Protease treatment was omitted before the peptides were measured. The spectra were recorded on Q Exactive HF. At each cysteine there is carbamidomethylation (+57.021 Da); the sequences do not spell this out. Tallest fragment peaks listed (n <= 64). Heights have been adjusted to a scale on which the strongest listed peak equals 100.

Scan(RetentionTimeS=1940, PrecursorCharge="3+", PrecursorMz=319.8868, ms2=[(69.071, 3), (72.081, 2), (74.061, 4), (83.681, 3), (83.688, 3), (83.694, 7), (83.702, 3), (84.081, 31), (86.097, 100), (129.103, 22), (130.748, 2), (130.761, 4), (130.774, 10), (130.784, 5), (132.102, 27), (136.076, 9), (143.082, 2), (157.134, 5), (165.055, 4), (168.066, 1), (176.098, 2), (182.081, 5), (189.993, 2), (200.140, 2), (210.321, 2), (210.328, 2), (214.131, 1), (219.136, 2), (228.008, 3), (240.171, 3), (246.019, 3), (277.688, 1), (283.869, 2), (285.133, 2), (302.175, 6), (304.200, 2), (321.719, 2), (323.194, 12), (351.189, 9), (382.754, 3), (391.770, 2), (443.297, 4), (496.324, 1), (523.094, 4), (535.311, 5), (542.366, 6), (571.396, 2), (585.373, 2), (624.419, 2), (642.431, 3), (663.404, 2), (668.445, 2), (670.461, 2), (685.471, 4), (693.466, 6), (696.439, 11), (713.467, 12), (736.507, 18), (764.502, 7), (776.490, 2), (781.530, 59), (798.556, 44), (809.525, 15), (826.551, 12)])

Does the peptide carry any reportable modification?
No, none to report.

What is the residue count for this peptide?
Number of residues: 9.

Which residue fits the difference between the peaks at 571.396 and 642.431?
With a residue mass of 71.037, alanine (A) matches the gap of 71.035.

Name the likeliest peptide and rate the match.
KKVSKAAIL
Est. probability: 0.98

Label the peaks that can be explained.
V immonium at 72.08, K-17 immonium at 84.08, L/I immonium at 86.10, b2^2+ at 129.10, y1 at 132.10, int. AA at 143.08, int. KA at 200.14, b2-17 at 240.17, b5-17^2+ at 277.69, b6^2+ at 321.72, b4 at 443.30, b5 at 571.40, b6-18 at 624.42, b6 at 642.43, a7 at 685.47, b7-17 at 696.44, b7 at 713.47, a8 at 798.56, b8-17 at 809.53, b8 at 826.55

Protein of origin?
Stearoyl-CoA desaturase (SCD, O00767), residues 337 to 345.

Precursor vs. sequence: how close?
Taking 319.8867 as the calculated m/z, the error equals +0.3 ppm.